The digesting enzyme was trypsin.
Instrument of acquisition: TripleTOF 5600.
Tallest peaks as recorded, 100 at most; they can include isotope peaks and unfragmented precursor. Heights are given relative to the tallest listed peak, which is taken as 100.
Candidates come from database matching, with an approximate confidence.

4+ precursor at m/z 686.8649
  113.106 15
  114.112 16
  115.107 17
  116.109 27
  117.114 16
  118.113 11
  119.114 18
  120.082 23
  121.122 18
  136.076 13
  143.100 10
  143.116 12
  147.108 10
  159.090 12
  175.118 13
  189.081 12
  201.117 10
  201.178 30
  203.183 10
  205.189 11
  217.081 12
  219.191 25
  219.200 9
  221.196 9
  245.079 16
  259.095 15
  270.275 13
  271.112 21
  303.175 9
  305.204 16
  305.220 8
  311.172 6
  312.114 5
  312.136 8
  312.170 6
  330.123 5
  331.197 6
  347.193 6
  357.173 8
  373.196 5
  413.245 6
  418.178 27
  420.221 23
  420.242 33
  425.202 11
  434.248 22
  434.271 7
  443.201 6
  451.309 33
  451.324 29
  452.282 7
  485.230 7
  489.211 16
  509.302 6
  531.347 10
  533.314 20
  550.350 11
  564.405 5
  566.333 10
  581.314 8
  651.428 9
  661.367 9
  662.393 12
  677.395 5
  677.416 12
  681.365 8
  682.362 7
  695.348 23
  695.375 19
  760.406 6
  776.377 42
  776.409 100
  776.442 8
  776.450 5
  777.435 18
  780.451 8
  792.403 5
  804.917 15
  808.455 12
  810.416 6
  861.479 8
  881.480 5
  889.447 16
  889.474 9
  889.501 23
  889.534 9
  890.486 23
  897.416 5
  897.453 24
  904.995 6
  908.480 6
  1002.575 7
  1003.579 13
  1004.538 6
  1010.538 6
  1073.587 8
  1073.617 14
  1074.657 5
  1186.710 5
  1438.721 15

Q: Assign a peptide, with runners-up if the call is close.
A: (itraq8)-EFNLQSLGIGGLSAEFADIFRR (0.99)

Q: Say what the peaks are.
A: 113.11 -> reporter ion | 114.11 -> reporter ion | 115.11 -> reporter ion | 116.11 -> reporter ion | 117.11 -> reporter ion | 118.11 -> reporter ion | 119.11 -> reporter ion | 121.12 -> reporter ion | 175.12 -> y1 | 434.25 -> b1 | 581.31 -> b2 | 695.38 -> b3 | 760.41 -> y6-NH3 | 776.41 -> y14 2+ | 777.44 -> y6 | 780.45 -> a4 | 804.92 -> y15 2+ | 808.46 -> b4 | 861.48 -> y16 2+ | 905.00 -> y17 2+ | 1073.59 -> y20-H2O 2+ | 1438.72 -> y13

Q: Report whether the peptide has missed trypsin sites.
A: The peptide has 1, after R21.

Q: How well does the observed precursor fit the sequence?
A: -10.7 ppm, based on a calculated m/z of 686.8723.

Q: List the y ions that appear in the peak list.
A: y1, y6, y13, y14, y15, y16 and y17.

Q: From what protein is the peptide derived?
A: Vesicle-fusing ATPase (Ahy_B03g063224, A0A444ZWR3), residues 218 to 239; it is shared, with other genes numbering 1.